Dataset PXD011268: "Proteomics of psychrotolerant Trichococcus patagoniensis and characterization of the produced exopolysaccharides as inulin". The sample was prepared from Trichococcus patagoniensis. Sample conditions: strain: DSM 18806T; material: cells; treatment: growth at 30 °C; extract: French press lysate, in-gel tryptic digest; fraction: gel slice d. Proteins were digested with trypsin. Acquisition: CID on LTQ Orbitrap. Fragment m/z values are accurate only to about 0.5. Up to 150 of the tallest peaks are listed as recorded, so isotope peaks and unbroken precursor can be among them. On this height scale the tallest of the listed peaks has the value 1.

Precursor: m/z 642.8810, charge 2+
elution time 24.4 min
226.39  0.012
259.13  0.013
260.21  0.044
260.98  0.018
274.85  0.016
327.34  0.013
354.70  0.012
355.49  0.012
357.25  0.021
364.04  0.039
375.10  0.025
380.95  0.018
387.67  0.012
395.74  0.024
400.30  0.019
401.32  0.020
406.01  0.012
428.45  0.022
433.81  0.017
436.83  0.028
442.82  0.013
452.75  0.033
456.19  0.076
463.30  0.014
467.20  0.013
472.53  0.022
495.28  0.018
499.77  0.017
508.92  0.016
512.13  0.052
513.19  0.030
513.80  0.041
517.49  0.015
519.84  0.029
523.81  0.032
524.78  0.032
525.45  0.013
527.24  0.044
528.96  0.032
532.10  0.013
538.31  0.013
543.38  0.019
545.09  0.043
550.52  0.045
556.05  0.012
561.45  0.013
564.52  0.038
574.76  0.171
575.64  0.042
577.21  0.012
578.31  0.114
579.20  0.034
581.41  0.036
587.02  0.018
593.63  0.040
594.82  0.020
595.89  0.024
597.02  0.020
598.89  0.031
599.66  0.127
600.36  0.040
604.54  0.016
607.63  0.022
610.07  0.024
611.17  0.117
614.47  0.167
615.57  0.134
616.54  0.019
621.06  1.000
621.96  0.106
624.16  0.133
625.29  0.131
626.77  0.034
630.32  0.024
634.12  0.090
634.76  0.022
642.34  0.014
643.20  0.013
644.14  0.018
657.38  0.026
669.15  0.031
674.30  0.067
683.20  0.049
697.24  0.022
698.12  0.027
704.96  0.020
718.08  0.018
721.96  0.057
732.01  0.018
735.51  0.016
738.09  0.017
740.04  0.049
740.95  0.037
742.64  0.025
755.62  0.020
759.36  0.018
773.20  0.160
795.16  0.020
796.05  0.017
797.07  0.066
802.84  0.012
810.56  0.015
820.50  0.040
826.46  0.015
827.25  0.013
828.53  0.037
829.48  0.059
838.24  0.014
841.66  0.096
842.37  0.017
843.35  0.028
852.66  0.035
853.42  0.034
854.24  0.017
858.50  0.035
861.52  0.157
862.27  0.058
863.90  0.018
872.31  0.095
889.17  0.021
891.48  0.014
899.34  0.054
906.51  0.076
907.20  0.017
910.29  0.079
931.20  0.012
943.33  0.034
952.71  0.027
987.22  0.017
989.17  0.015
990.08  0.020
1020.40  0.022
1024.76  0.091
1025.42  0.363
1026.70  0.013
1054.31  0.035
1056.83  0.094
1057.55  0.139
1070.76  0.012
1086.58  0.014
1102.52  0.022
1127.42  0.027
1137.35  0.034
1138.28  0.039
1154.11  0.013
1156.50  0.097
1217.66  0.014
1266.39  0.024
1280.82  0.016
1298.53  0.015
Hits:
- KVNAVVEAVDIK	99%
Modifications: none
Theoretical neutral mass: 1283.7449 Da
Share of listed intensity explained: 19%
Source protein: PTS system IIB component (Gat family) (C8U37_110107, A0A2T5IK50)
Location: 30-41
Organism: Trichococcus patagoniensis
Residues the ladder does not order: A8-V9, I11-K12
Fragment ions: y2 = 260.21; y3 = 375.10; b5 = 512.13; y5-H2O = 527.24; y5 = 545.09; b6 = 611.17; y6 = 674.30; y7 = 773.20; y8 = 872.31; b9 = 910.29; y9 = 943.33; b10 = 1025.42; y10 = 1057.55; y11 = 1156.50